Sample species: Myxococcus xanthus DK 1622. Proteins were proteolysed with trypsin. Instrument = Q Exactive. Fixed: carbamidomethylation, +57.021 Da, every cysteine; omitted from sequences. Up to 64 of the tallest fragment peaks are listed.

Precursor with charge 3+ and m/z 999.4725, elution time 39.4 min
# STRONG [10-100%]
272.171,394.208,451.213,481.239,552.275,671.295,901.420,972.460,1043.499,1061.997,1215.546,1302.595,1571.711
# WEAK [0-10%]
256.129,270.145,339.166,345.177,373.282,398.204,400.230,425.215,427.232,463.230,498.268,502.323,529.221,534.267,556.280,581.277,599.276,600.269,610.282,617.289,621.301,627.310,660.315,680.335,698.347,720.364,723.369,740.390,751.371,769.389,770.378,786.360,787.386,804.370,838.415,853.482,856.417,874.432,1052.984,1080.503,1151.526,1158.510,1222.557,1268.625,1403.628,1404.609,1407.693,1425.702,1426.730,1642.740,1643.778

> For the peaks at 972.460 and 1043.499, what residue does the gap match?
Observed 71.039, residue mass 71.037, matched to alanine (A).

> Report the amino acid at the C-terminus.
Arginine, written R.

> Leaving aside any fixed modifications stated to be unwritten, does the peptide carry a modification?
No.

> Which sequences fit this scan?
SSVAAGGSVASPPAQSAPATSGDAAPGSMEQPR - high, 99%

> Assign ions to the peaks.
y2 = 272.171, y3 = 400.230, y5 = 660.315, y7 = 804.370, y8 = 901.420, y8^2 = 451.213, y9 = 972.460, y10 = 1043.499, y11 = 1158.510, y12 = 1215.546, y14 = 1403.628, y16 = 1571.711, y16^2 = 786.360, y17 = 1642.740, y22^2 = 1061.997, b4 = 345.177, b8 = 617.289, b10 = 787.386, b11 = 874.432, b17 = 1425.702, y22-18^2 = 1052.984, b3-18 = 256.129, b5-18 = 398.204, b8-18 = 599.276, b9-18 = 698.347, b10-18 = 769.389, b11-18 = 856.417, b17-18 = 1407.693, int PAT = 270.145, int PPAQ = 394.208, int PPAQS = 481.239, int PPAQSA = 552.275

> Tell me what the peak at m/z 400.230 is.
Peak at m/z 400.230, assigned y3: the last 3 residues (QPR), charge 1+.

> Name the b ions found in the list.
b4, b8, b10, b11 and b17.

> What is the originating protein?
Protein-export membrane protein SecG (secG, Q1D8I8), residues 77 to 109.